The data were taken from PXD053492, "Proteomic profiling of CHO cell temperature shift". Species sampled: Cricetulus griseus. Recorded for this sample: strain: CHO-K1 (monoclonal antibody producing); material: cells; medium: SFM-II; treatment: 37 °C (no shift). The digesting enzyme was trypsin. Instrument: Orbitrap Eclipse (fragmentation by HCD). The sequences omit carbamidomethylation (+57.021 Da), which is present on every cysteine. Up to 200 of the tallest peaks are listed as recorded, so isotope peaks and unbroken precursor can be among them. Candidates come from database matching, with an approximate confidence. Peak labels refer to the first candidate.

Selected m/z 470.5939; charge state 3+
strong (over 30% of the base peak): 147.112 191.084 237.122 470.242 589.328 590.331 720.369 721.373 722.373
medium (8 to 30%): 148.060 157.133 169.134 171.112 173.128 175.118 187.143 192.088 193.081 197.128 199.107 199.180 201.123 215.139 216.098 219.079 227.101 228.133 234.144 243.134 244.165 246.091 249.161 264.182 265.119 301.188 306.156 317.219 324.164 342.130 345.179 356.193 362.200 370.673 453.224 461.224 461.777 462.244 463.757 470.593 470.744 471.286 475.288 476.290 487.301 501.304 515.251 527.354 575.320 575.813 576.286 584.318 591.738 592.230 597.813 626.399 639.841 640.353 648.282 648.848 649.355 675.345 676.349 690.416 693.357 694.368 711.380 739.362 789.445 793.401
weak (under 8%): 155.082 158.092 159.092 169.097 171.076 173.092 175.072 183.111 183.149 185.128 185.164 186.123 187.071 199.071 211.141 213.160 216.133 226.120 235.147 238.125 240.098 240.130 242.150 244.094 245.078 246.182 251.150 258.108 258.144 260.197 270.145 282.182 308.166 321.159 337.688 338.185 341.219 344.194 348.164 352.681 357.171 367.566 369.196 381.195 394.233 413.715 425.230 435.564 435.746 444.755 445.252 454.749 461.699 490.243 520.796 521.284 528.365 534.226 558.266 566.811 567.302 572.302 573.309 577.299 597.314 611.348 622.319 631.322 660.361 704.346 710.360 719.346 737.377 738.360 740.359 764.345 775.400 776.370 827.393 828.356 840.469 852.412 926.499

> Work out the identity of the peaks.
147.112 is y1, 215.139 is a2, 243.134 is b2, 260.197 is y2, 454.749 is y8-H2O++, 463.757 is y8++, 470.593 is parent+++, 475.288 is y4, 476.290 is y4 isotope, 575.320 is y10-H2O++, 575.813 is y10-NH3++, 584.318 is y10++, 639.841 is y11-H2O++, 648.848 is y11++, 649.355 is y11++ isotope, 789.445 is y7, 926.499 is y8

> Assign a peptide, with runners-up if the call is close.
IEQLHSQVQSLK (98%)

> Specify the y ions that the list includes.
y1, y2, y4, y7, y8, y10 and y11.

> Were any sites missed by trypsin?
Zero.